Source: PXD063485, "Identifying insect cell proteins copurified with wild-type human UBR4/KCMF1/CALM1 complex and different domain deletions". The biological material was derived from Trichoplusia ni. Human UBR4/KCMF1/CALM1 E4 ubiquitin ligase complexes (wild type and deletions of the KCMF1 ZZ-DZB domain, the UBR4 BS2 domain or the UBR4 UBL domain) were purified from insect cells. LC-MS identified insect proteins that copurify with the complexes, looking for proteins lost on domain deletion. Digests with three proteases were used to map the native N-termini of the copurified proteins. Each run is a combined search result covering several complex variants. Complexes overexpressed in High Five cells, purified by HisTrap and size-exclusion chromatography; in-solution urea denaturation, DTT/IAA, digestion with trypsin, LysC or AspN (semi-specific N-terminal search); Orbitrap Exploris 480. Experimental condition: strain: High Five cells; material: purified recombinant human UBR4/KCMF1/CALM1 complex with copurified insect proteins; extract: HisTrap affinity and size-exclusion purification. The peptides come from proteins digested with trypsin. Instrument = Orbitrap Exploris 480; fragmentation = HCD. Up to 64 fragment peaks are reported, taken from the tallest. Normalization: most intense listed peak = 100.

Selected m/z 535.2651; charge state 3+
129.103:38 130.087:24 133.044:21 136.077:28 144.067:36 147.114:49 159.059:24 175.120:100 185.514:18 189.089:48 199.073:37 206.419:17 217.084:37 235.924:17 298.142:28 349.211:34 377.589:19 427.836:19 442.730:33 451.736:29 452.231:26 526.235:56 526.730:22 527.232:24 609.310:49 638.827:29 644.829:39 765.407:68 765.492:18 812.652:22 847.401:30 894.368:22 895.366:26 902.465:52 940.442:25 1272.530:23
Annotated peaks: y7 (765.407); y8 (902.465); y1 (147.114); y11^2+ (609.310); a2 (189.089); y12^2+ (644.829); y1-18 (129.103); b2 (217.084); b2-18 (199.073); y3 (349.211); y8-18^2+ (442.730); y8^2+ (451.736); b3-18 (298.142); b9 (940.442); y1-17 (130.087)
Best candidate: DTVAN[Deamidated]TVHTTVDTTK, probable, 95%
Molecular formula: C66H110N18O28
Mass error: -0.1 ppm
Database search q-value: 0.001
From protein: Perilipin-4-like isoform X1 (LOC113502218, A0A7E5WFK9)
Position in protein: 295-309
Organism: Trichoplusia ni
Residues whose order the peaks leave open: D1-T2, N5-V7, T10-D12